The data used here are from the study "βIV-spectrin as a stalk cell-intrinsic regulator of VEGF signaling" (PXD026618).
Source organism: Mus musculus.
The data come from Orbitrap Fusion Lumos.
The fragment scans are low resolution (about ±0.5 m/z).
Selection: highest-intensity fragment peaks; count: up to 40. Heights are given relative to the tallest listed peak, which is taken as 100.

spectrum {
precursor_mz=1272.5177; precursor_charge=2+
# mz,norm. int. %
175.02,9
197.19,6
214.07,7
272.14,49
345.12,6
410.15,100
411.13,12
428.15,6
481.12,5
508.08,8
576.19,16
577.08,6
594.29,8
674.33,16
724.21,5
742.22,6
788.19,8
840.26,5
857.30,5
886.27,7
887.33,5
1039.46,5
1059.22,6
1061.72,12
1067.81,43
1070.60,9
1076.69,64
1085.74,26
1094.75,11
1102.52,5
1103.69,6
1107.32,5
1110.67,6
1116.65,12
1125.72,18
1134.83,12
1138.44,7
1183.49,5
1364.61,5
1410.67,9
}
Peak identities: none made
Best candidate: unknown